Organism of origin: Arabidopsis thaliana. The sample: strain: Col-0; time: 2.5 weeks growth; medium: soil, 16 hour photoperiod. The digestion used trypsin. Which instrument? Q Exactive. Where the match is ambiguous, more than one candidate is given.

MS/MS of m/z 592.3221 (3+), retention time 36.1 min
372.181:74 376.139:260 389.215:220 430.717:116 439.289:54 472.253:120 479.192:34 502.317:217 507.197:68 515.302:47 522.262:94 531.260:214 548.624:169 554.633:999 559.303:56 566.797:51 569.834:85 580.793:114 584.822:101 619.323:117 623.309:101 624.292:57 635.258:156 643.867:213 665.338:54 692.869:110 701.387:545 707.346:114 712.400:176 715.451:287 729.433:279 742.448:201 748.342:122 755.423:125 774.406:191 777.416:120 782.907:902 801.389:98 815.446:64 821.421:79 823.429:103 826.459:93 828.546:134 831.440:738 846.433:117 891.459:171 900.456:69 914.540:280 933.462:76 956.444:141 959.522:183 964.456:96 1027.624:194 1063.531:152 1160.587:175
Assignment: IPYDMQLK(cam)QVLANGK (90%)
PTMs: carbamidomethylation on K8; Calculated monoisotopic mass: 1773.9447 Da; Share of listed intensity explained: 43%; Backbone bonds with an ion: 8 of 14; Protein match: Cytochrome f (petA, P56771); Protein positions: 86-100; Protein's organism: Arabidopsis thaliana; Precursor neutral mass: 1773.944 Da; Residues whose order the peaks leave open: M5-Q6, Q9-L11, A12-K15
Annotation:
372.181 74 y4-17
376.139 260 none
389.215 220 y4
430.717 116 none
439.289 54 none
472.253 120 none
479.192 34 none
502.317 217 none
507.197 68 none
515.302 47 none
522.262 94 none
531.260 214 none
548.624 169 none
554.633 999 none
559.303 56 none
566.797 51 none
569.834 85 y10-17^2
580.793 114 none
584.822 101 none
619.323 117 none
623.309 101 none
624.292 57 none
635.258 156 none
643.867 213 y11^2
665.338 54 none
692.869 110 y12-17^2
701.387 545 y12^2
707.346 114 none
712.400 176 y7-17
715.451 287 none
729.433 279 y7
742.448 201 none
748.342 122 b6
755.423 125 none
774.406 191 y13-17^2
777.416 120 b13-18^2
782.907 902 y13^2
801.389 98 none
815.446 64 none
821.421 79 none
823.429 103 none
826.459 93 none
828.546 134 none
831.440 738 y14^2
846.433 117 none
891.459 171 none
900.456 69 none
914.540 280 y8
933.462 76 none
956.444 141 none
959.522 183 none
964.456 96 none
1027.624 194 y9
1063.531 152 none
1160.587 175 none